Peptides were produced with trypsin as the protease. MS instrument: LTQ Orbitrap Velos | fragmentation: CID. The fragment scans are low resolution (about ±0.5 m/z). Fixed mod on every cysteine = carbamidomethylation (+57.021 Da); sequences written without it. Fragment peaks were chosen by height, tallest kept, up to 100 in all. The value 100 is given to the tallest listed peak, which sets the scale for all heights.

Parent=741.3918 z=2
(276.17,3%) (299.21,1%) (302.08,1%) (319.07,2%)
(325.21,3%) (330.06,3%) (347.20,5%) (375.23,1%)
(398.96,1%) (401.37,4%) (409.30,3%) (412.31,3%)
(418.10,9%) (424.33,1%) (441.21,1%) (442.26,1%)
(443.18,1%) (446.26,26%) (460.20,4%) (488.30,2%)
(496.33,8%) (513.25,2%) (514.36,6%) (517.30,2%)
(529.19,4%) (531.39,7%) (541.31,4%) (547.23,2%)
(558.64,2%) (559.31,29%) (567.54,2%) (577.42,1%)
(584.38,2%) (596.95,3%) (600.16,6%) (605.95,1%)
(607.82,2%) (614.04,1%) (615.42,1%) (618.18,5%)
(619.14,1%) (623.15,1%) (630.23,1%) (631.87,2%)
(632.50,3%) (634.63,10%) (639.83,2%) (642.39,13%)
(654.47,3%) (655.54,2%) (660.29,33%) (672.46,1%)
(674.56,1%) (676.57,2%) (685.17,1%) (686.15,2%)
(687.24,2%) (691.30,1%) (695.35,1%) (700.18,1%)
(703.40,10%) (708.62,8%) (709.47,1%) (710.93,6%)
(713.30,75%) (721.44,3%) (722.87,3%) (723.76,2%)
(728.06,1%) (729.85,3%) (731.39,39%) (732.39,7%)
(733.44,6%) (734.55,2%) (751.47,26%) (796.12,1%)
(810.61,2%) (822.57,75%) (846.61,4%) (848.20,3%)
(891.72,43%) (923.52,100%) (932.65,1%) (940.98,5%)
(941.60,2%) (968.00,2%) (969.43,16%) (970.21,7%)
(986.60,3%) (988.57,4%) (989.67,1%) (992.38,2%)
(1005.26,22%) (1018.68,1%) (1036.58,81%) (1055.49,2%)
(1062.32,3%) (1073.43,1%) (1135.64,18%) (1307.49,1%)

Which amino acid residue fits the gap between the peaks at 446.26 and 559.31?
The separation is 113.05, consistent with leucine or isoleucine (L/I) at residue mass 113.08.

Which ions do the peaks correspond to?
m/z 923.52: y9
m/z 1036.58: y10
m/z 822.57: y8
m/z 731.39: b8
m/z 660.29: b7
m/z 559.31: b6
m/z 446.26: b5
m/z 751.47: y7
m/z 1135.64: y11
m/z 642.39: b7-H2O
m/z 703.40: a8
m/z 496.33: y4
m/z 531.39: a6
m/z 347.20: b4
m/z 541.31: b6-H2O
m/z 276.17: b3
m/z 986.60: b11
m/z 654.47: y6
m/z 409.30: y3
m/z 655.54: y6+i

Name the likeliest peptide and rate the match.
1. AFGAVITAPSASYAR | 99%

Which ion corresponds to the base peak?
m/z 923.52, ion y9, the last 9 residues (TAPSASYAR), charge 1+.

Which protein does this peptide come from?
Neutral ceramidase (HYQ45_013598, A0A8I3AKQ5), residues 611 to 625; it is shared, with other genes numbering 1.

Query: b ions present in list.
b3, b4, b5, b6, b7, b8 and b11.